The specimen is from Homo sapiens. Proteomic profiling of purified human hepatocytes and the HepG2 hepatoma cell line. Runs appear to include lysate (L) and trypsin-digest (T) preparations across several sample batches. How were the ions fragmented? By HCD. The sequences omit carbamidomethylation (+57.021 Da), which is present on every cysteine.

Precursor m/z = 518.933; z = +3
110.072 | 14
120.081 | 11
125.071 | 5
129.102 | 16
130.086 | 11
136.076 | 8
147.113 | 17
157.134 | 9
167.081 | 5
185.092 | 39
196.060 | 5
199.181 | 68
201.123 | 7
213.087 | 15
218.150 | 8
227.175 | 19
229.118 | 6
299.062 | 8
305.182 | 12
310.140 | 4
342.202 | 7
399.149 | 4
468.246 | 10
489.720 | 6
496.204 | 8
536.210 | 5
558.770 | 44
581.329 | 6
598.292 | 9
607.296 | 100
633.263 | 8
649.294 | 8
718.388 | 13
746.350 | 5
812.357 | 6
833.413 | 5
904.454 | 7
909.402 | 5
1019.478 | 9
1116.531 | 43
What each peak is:
147.113 y1+
218.150 y2+
305.182 y3+
468.246 y4+
581.329 y5+
718.388 y6+
833.413 y7+
904.454 y8+
1019.478 y9+
1116.531 y10+
558.770 y10++
607.296 y11++
227.175 b2+
342.202 b3+
129.102 y1-H2O+
130.086 y1-NH3+
201.123 y2-NH3+
598.292 y11-H2O++
199.181 a2+
185.092 DP-CO internal
213.087 DP internal
229.118 LD internal
310.140 DPP internal
399.149 PDAD internal
496.204 PPDAD internal
536.210 PDADH internal
633.263 PPDADH internal
649.294 PDADHL internal
110.072 imm H
136.076 imm Y
Peptide: ILDPPDADHLYSAK (almost certain)
Modifications: none | Formula: C70H107N17O23 | From protein: Cell division cycle and apoptosis regulator protein 1 (CCAR1, Q8IX12) | Protein positions: 435-448 | Species: Homo sapiens | Order taken from the database: none